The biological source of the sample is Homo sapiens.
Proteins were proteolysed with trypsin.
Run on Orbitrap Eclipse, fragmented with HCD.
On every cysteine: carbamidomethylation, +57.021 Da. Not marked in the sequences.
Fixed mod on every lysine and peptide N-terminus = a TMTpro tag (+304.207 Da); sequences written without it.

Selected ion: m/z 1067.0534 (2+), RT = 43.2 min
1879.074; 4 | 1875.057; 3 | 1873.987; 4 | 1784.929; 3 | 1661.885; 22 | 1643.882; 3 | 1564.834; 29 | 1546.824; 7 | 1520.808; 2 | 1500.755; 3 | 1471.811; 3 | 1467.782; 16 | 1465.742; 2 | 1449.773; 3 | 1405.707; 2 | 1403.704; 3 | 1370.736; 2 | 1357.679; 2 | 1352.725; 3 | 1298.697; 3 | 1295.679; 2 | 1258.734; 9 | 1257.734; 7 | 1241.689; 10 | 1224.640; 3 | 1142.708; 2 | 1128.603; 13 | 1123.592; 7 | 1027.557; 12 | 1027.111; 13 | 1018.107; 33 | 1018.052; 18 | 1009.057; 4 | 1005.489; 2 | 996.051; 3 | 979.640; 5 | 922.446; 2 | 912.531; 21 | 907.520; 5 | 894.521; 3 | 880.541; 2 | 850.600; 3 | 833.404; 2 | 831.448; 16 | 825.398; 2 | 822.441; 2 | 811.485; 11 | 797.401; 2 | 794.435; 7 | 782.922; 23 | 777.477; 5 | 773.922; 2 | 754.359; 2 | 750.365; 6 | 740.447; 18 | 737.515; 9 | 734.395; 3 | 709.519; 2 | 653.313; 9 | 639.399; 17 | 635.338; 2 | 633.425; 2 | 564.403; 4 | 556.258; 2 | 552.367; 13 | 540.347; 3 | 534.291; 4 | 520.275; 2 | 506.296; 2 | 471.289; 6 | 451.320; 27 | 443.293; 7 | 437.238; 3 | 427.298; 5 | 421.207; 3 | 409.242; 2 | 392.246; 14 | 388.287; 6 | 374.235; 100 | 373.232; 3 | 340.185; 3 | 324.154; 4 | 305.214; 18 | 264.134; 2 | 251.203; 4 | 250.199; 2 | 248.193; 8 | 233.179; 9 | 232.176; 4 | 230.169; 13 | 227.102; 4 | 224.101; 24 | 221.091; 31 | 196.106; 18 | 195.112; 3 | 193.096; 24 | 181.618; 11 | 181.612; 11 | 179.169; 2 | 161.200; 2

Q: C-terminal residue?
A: K, that is, lysine.

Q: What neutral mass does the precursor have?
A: With 1.00728 as the proton mass, (m/z − 1.00728) × 2 = 2132.092 Da.

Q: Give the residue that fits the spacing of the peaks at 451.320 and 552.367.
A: Peak-to-peak difference 101.047; matches threonine (T), residue mass 101.048.

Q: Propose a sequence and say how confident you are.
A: S(ph)PPPELTDTATSTK
Conf.: confident, 99%
Competing matches: none close

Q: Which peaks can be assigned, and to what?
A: 451.320 y1; 552.367 y2; 639.399 y3; 740.447 y4; 811.485 y5; 912.531 y6; 1027.557 y7; 1128.603 y8; 1241.689 y9; 1370.736 y10; 1467.782 y11; 734.395 y11(2+); 1564.834 y12; 782.922 y12(2+); 1661.885 y13; 831.448 y13(2+); 1005.489 b6; 894.521 y6-18; 1352.725 y10-18; 1449.773 y11-18; 1546.824 y12-18; 773.922 y12-18(2+); 1643.882 y13-18; 822.441 y13-18(2+); 471.289 b2-98; 794.435 b5-98; 907.520 b6-98; 1123.592 b8-98; 1224.640 b9-98; 1295.679 b10-98; 324.154 internal PPE; 340.185 internal PEL; 421.207 internal PPPE; 437.238 internal PPEL; 534.291 internal PPPEL; 556.258 internal PELTD; 635.338 internal PPPELT; 653.313 internal PPELTD; 305.214 whole tag

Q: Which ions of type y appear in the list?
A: y1, y2, y3, y4, y5, y6, y7, y8, y9, y10, y11, y12 and y13.

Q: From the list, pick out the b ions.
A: b6.

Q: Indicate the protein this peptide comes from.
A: Proliferation marker protein Ki-67 (MKI67, P46013), residues 2588 to 2601.